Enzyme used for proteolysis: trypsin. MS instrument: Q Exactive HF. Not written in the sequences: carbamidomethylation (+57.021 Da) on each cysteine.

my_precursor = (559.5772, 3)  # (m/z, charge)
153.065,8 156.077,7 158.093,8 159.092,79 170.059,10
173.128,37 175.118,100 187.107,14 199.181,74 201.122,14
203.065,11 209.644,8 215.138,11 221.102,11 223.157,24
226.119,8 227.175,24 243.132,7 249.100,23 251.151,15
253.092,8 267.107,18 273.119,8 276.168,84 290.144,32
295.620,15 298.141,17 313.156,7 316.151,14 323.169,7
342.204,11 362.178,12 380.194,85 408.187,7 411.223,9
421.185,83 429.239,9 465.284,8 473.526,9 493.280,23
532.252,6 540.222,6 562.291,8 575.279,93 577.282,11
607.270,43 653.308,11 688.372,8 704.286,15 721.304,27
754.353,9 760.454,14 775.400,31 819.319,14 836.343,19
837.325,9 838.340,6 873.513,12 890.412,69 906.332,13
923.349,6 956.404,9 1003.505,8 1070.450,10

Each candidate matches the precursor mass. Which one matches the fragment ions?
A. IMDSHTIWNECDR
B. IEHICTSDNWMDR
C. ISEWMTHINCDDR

Result: B, IEHICTSDNWMDR. Matched b and y ions by option: 2 for A, 14 for B and 3 for C.

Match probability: 99%
Assignments:
y1	175.118
y2	290.144
y3	421.185
y4	607.270
y5	721.304
y6	836.343
y7	923.349
b2	243.132
b3	380.194
b4	493.280
b5	653.308
b6	754.353
b8	956.404
b9	1070.450
y1-NH3	158.093
y2-NH3	273.119
y4-NH3++	295.620
y5-NH3	704.286
y6-NH3	819.319
y7-NH3	906.332
b3-H2O	362.178
a2	215.138
int. SD	203.065
int. HI-CO	223.157
int. HI	251.151
int. EH	267.107
int. EHIC	540.222
imm W	159.092
Probable co-eluting peptide: LLDSLPSDTR [z=2] - b2 227.175, y2 276.168, b3 342.204, y5 575.279, y8 890.412, y9 1003.505